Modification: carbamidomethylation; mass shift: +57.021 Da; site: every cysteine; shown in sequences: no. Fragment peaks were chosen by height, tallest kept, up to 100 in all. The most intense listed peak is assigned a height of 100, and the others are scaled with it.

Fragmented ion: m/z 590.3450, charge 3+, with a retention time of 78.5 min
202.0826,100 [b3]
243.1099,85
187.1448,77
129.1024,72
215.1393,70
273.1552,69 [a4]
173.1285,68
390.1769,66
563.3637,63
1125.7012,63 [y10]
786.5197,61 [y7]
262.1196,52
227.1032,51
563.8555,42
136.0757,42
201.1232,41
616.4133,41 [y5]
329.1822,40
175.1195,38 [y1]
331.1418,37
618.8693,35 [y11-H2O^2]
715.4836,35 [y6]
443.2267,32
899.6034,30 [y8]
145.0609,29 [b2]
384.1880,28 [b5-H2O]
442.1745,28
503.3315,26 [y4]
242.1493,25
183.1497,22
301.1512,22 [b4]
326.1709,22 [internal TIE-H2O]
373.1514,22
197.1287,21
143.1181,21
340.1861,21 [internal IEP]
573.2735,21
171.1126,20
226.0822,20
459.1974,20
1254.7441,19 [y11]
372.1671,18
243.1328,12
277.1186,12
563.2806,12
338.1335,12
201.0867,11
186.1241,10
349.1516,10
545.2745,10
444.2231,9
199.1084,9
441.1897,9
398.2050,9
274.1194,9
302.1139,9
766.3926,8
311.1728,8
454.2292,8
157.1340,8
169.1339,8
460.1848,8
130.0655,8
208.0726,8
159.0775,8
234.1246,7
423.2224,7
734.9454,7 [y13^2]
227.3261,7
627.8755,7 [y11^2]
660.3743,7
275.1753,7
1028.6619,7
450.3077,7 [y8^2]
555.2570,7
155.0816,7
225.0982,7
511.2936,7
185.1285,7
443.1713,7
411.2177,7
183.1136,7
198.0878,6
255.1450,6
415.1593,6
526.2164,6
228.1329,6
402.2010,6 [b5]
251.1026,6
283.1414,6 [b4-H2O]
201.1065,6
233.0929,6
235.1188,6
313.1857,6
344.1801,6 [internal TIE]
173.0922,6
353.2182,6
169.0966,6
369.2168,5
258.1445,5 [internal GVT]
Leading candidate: SGGVTIEPEIAVITVKR - 99%
Mods: none | Chemical formula: C78H137N21O25 | Monoisotopic mass: 1768.0094 Da | Precursor mass error: +2.1 ppm | Explained intensity: 32% | Bonds covered: 12 of 16 | Taxon: Paracoccus denitrificans | Residues the ladder does not order: S1-G2, P8-E9, T14-K16

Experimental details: Source species: Paracoccus denitrificans PD1222. Recorded for this sample: strain: PD1222; material: cells; time: mid-exponential phase; extract: SDS lysate, tryptic peptides (SP3). Proteolytic enzyme: trypsin. The instrument was Q Exactive.